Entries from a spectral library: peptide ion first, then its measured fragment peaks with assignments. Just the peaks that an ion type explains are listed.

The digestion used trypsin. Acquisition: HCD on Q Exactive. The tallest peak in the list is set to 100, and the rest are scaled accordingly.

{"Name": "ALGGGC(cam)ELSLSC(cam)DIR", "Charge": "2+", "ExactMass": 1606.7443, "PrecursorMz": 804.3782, "masses": [133.043,157.134,158.093,171.113,175.119,185.129,218.059,271.176,288.203,290.080,332.102,498.209,546.240,650.293,763.379,850.409,946.464,963.495,1074.526,1092.527,1252.565,1309.579,1366.601,1423.629], "heights": [13,48,5,8,50,18,6,6,100,8,7,6,6,43,33,79,6,44,6,29,15,8,7,20], "assignment": ["Imm-C(cam)","a(2)","y(1)-17","internal-LG","y(1)","b(2)","internal-GC(cam)","y(2)-17","y(2)","internal-C(cam)E","internal-GGGC(cam)","b(6)-18","y(4)-17","y(5)","y(6)","y(7)","y(8)-17","y(8)","y(9)-18","y(9)","y(10)","y(11)","y(12)","y(13)"]}
Chance of being right: 0.99

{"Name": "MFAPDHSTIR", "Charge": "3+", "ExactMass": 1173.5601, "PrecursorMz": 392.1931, "masses": [120.081,141.102,158.094,169.097,175.119,185.092,191.118,197.129,213.087,215.139,219.113,225.098,251.121,253.093,271.176,279.117,288.203,298.169,307.174,350.147,355.680,364.688,389.251,404.209,413.214,448.733,458.273,476.282,595.329,613.342,728.366,825.421], "heights": [100,20,8,6,41,8,25,5,17,17,6,9,57,11,5,7,6,13,43,10,6,12,18,25,38,10,5,59,6,63,31,30], "assignment": ["Imm-F","internal-AP-28","y(1)-17","internal-AP","y(1)","internal-PD-28","internal-FA-28","internal-TI-18","internal-PD","internal-TI","internal-FA","internal-HS","a(2)","internal-DH","y(2)-17","b(2)","y(2)","y(5)-18^2+","y(5)^2+","internal-PDH","y(6)-18^2+","y(6)^2+","y(3)","y(7)-18^2+","y(7)^2+","y(8)^2+","y(4)-18","y(4)","y(5)-18","y(5)","y(6)","y(7)"]}
Chance of being right: 0.99

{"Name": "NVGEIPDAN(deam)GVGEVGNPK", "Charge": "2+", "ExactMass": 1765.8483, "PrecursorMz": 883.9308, "masses": [129.102,157.097,186.124,187.071,212.103,213.087,214.119,244.166,271.141,284.124,286.141,300.155,329.143,372.188,383.158,400.183,415.230,485.274,513.264,514.299,700.360,856.451,971.482,1042.521,1254.599], "heights": [7,7,99,16,8,13,100,15,27,18,16,12,8,16,14,95,15,16,8,23,16,47,23,21,93], "assignment": ["y(1)-18","internal-VG","a(2)","internal-GE","internal-NP","internal-PD","b(2)","y(2)","b(3)","internal-PDA","internal-VGE","internal-GEI","internal-N(deam)GVG","a(4)","b(4)-17","b(4)","y(4)","a(5)","b(5)","y(5)","y(7)","y(9)","y(10)","y(11)","y(13)"]}
Chance of being right: 0.99